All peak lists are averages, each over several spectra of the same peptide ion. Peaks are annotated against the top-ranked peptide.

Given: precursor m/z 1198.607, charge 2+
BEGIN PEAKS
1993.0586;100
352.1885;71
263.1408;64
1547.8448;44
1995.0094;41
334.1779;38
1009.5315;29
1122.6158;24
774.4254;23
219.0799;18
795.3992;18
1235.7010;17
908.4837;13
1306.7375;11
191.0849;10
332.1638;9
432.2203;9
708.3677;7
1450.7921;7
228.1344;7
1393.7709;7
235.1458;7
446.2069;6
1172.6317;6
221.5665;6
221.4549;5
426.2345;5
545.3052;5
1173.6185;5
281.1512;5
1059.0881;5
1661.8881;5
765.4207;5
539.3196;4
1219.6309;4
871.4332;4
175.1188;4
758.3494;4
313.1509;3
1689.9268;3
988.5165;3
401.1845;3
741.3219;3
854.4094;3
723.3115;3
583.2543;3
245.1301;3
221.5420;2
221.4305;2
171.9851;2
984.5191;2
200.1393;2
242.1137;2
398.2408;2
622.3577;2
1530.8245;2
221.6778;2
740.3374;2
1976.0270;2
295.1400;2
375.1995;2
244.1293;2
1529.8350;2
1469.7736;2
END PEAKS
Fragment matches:
| m/z | ion |
|---|---|
| 175.1188 | y(1) |
| 375.1995 | y(3) |
| 432.2203 | y(4) |
| 545.3052 | y(5) |
| 708.3677 | y(6) |
| 795.3992 | y(7) |
| 908.4837 | y(8) |
| 1009.5315 | y(9) |
| 1122.6158 | y(10) |
| 1235.7010 | y(11) |
| 1306.7375 | y(12) |
| 1393.7709 | y(13) |
| 1450.7921 | y(14) |
| 1547.8448 | y(15) |
| 774.4254 | y(15) 2+ |
| 1661.8881 | y(16) |
| 1529.8350 | y(15)-H2O |
| 1530.8245 | y(15)-NH3 |
| 765.4207 | y(15)-H2O 2+ |
| 242.1137 | internal PGS |
| 313.1509 | internal PGSA |
| 334.1779 | internal YLG |
| 426.2345 | internal PGSAL |
| 539.3196 | internal PGSALL |
Sequence: AC(cam)RSM(ox)LNPGSALLTLSYLGAER
Probability correct: 0.99
Alternatives: none
Mods: carbamidomethylation on C2 and oxidation on M5
Explained intensity: 40%
Bond coverage: 15 of 21
Source protein: Enoyl-[acyl-carrier-protein] reductase [NADH] FabI (fabI, P0AEK4)
Species: Escherichia coli

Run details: The sample comes from Escherichia coli. Fragmentation method: HCD.